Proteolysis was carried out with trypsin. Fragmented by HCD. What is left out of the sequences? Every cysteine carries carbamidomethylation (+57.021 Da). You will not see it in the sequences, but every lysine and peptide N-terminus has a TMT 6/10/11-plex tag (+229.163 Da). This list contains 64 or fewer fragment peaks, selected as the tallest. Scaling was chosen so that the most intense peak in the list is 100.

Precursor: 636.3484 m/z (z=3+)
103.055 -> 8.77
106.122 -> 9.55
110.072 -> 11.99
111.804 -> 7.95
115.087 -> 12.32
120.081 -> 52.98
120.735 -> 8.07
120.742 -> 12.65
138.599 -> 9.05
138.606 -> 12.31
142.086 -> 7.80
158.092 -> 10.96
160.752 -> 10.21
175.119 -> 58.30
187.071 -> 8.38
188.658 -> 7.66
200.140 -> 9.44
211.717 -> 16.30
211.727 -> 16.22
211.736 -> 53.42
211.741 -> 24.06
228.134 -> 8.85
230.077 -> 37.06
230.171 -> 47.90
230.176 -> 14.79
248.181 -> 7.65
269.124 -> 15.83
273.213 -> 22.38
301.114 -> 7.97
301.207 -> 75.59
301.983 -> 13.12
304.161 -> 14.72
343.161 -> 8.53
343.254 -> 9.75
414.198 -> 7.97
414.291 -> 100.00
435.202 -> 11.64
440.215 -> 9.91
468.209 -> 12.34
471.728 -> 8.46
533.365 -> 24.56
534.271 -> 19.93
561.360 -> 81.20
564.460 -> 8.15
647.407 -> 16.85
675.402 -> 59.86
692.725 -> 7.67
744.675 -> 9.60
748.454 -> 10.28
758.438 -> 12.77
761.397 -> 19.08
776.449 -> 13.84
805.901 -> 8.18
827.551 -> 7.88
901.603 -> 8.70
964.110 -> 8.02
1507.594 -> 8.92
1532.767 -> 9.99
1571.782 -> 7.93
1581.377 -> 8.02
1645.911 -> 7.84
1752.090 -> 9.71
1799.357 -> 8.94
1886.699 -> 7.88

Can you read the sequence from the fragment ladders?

Precursor m/z 636.3484, charge 3+, neutral mass 1906.023 Da.

y ladder, read from the C-terminal end, beginning with water plus a proton (19.018):
y1 175.119: +156.101 = R
y2 304.161: +129.042 = E
y3 435.202: +131.041 = M
y4 534.271: +99.069 = V
y6 761.397: +227.126 = a mass that would fit A + R, or L/I + N, or Q + V
Mass difference, last y ion to MH+: 1145.63 = residues left unassigned

b series read N-terminus first; origin at a proton (1.007):
b1 301.207: +300.200 = A with the terminal +229.16
b2 414.291: +113.084 = L/I
b3 561.360: +147.069 = F
b4 675.402: +114.042 = N
b5 776.449: +101.047 = T

Given the precursor mass, the b ion at 776.449 and the y ion at 761.397 break bonds that are 370.19 apart: residues left unassigned

Partial sequence: ALFNT<370.19><227.126>VMER. Read L as L or I.

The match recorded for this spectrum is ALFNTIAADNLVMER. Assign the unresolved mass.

- IAAD: calculated 370.185, observed 370.19
- NL: calculated 227.127, observed 227.126
Peptide mass: 1906.019 Da (calculated).

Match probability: 99%
Fragment ions:
- b2+, 414.291
- b3+, 561.360
- b1+, 301.207
- b4+, 675.402
- y1+, 175.119
- immonium F, 120.081
- intact tag, 230.171
- internal-DN, 230.077
- a3+, 533.365
- a1+, 273.213
- y4+, 534.271
- y6+, 761.397
- a4+, 647.407
- y2+, 304.161
- b5+, 776.449
- b5-H2O+, 758.438
- y3+, 435.202
- y1-NH3+, 158.092
- a5+, 748.454
- internal-NL-CO, 200.140
- internal-NL, 228.134
- internal-DNL, 343.161
- internal-AD, 187.071
- internal-ADN, 301.114
- internal-ADNL, 414.198